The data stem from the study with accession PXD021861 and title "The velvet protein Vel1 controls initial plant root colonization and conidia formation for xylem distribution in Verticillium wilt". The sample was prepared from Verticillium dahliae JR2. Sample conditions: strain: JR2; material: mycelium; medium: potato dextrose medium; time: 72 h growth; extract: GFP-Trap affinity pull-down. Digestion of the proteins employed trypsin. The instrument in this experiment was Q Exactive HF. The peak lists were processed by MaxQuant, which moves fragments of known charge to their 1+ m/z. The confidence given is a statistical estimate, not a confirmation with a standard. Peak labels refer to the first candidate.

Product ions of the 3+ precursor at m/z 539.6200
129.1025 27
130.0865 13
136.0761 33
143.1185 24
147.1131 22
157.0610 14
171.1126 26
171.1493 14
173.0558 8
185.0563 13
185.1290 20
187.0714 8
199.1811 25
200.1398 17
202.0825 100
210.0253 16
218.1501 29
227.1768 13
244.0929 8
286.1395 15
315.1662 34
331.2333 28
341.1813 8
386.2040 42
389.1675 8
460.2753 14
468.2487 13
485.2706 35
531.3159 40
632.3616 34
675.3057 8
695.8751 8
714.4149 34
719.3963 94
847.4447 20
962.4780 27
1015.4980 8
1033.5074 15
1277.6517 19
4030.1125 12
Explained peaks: [(147.11, "y1"), (218.15, "y2"), (331.23, "y3"), (460.28, "y4"), (531.32, "y5"), (632.36, "y6"), (719.40, "y7"), (847.44, "y9"), (962.48, "y10"), (1033.51, "y11"), (202.08, "b2"), (315.17, "b3"), (386.20, "b4"), (485.27, "b5"), (129.10, "y1-H2O"), (130.09, "y1-NH3"), (200.14, "y2-H2O"), (1015.50, "y11-H2O"), (185.06, "b2-NH3"), (468.25, "b5-NH3"), (143.12, "int. AV-CO"), (171.11, "int. AV"), (173.06, "int. DG"), (185.13, "int. IA"), (187.07, "int. AD"), (244.09, "int. ADG"), (286.14, "int. VAD"), (389.17, "int. STAE")]
Possible peptides: {"SNIAVVADGASTAELAK": 0.99}
Modifications: none
Molecular formula: C68H117N19O26
Calculated mass: 1615.8417 Da
Precursor mass error: -2.2 ppm
Cleavages seen: 14 of 16
Taxon: Verticillium dahliae